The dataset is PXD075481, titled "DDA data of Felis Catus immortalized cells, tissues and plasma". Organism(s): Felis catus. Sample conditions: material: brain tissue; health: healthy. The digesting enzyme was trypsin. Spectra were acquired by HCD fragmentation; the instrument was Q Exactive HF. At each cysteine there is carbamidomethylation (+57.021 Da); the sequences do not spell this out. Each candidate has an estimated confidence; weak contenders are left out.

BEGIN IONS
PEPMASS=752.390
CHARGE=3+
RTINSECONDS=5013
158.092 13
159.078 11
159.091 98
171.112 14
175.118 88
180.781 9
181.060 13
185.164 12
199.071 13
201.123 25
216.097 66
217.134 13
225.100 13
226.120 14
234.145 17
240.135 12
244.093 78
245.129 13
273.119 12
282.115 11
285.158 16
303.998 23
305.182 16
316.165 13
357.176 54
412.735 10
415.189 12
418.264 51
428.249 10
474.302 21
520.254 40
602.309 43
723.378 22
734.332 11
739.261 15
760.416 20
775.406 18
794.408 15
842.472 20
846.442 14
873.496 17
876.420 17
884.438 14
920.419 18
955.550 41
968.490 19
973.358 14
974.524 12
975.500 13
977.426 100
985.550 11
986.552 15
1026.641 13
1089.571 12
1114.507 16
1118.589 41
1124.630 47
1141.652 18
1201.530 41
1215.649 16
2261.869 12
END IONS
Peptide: RLESIAATLVSHGADVDMVDR
Match confidence: probable, 90%
Theoretical neutral mass: 2254.1376 Da; Matched intensity: 36%; Backbone bonds with an ion: 8 of 20; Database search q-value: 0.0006; Stretches of unproven order: R1-T8, A14-D17, M18-D20
Labelled peaks: [(977.426, "y9"), (175.118, "y1"), (244.093, "int. GAD"), (1124.630, "b11-17"), (955.550, "b9"), (1201.530, "y11"), (520.254, "y4"), (842.472, "b8"), (920.419, "y8"), (1141.652, "b11"), (1114.507, "y10"), (158.092, "y1-17"), (273.119, "y2-17"), (412.735, "b8-18^2")]